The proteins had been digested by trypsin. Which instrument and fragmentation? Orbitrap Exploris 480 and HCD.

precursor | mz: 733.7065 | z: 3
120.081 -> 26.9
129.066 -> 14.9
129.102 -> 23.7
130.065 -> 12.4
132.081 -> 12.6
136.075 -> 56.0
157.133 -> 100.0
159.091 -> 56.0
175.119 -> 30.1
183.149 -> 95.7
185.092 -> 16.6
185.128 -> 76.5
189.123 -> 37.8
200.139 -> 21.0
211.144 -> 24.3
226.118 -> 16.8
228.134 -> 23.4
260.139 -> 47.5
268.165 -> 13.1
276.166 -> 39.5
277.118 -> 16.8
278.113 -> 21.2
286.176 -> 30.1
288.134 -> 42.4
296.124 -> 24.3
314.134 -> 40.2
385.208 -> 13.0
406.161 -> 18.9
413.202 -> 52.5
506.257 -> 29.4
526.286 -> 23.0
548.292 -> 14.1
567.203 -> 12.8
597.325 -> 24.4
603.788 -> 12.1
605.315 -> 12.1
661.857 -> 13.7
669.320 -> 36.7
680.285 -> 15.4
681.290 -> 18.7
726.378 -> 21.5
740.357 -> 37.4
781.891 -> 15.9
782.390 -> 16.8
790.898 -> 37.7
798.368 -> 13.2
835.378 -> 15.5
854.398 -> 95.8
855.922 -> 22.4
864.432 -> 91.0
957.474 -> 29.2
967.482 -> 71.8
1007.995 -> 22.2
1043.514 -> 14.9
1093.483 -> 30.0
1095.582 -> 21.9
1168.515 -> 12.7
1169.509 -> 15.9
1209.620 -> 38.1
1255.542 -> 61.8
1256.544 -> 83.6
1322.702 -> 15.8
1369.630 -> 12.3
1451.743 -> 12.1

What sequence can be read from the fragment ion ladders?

Precursor (3+) at m/z 733.7065: neutral mass 2198.098 Da.

The y ladder begins at 19.018 (water plus a proton) and is read from the C-terminus:
y1 175.119: +156.101 = R
y2 276.166: +101.047 = T
y4 506.257: +230.091 = maybe E + T, or M + V; order not shown
y5 669.320: +163.063 = Y
y6 740.357: +71.037 = A
y7 854.398: +114.041 = N
y8 967.482: +113.084 = L/I
y9 1095.582: +128.100 = K
y10 1209.620: +114.038 = N
y11 1322.702: +113.082 = L/I
y12 1451.743: +129.041 = E
Subtract the last y ion from the whole peptide (MH+): 747.36 = a stretch of undetermined residues

The b ions, taken from the N-terminus, build up from a proton (1.007):
b2 185.128: +184.121 = maybe A + L/I; order not shown
b3 286.176: +101.048 = T

b 286.176 plus y 1451.743 differs from the neutral mass plus two protons by 462.19 = a stretch of undetermined residues

Partial sequence: (184.121 Da)T(462.19 Da)ELNKLNAY(230.091 Da)TR. L is written for L/I.

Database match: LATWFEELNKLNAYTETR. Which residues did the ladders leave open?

184.121: LA, 184.121 by calculation
462.19: WFE, 462.190 by calculation
230.091: TE, 230.090 by calculation
Its calculated mass is 2198.101 Da, and the precursor gives 2198.098.

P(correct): 99%
Peak identities:
ion	m/z
y1	175.119
y2	276.166
y4	506.257
y5	669.320
y6	740.357
y7	854.398
y8	967.482
y9	1095.582
y9^2+	548.292
y10	1209.620
y10^2+	605.315
y11	1322.702
y11^2+	661.857
y12	1451.743
y12^2+	726.378
y13^2+	790.898
y14^2+	864.432
y15^2+	957.474
y16^2+	1007.995
y17^2+	1043.514
b2	185.128
b3	286.176
y13-H2O^2+	781.891
y13-NH3^2+	782.390
y14-NH3^2+	855.922
b3-H2O	268.165
a2	157.133
int LN-CO	200.139
int LN	228.134
int TW-CO	260.139
int FE	277.118
int TW	288.134
int FEE	406.161
immonium F	120.081
immonium Y	136.075
immonium W	159.091